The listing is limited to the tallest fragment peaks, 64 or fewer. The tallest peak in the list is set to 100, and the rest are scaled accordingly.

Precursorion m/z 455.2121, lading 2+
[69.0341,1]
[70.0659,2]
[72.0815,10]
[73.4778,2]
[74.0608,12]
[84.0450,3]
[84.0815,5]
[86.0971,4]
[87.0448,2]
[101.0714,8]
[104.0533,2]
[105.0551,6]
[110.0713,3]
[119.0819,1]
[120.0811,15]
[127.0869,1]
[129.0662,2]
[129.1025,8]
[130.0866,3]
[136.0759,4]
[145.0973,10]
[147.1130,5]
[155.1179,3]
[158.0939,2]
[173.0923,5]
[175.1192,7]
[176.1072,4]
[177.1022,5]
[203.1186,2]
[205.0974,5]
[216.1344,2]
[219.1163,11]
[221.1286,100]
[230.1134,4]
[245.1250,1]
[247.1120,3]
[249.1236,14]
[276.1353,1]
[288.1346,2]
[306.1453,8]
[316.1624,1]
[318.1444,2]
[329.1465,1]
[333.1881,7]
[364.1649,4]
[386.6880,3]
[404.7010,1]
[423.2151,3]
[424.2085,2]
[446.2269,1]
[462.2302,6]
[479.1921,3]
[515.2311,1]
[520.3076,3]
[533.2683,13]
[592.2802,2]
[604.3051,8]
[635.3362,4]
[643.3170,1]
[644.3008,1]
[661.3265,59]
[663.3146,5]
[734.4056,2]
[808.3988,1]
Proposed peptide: M(+15.99)VAIDGC(+57.02)K
Est. probability: 0.90
PTMs: oxidation on M1 and carbamidomethylation on C7; Chemical formula: C36H64N10O13S2; Theoretical neutral mass: 908.4096 Da; Matched intensity: 16%; Backbone bonds with an ion: 5 of 7; Source protein: C-CAP/cofactor C-like domain-containing protein (Esi_0124_0040, D7FIY2); Location: 332-339; Taxon: Ectocarpus siliculosus; Observed mass: 908.410 Da; Order not fixed by the main ion series: M1-V2, G6-C7
Ions assigned: a(2) 219.1163; imm. V 72.0815; y(1)-H2O 129.1025; y(6) 663.3146; y(1) 147.1130; imm. K-NH3 84.0815; imm. L/I 86.0971; y(3) 364.1649; precursor-CH4SO++ 423.2151; b(2) 247.1120; y(4) 479.1921; y(1)-NH3 130.0866; imm. M 104.0533; y(5) 592.2802
Further peaks fit a co-eluting peptide: TFGAAEASR (2+), giving y(1) 175.1192; b(2) 249.1236; b(3) 306.1453; y(3) 333.1881; y(4) 462.2302; y(5) 533.2683; y(6) 604.3051; y(7) 661.3265; y(8) 808.3988

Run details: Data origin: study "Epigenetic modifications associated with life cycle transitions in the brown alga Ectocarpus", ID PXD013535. The sample comes from Ectocarpus siliculosus. The sample: strain: Ec32; material: histones from isolated nuclei; extract: acid-extracted histones, SDS-PAGE gel band, protease digest. Proteolysis: trypsin. MS instrument: Q Exactive HF-X | fragmentation: HCD.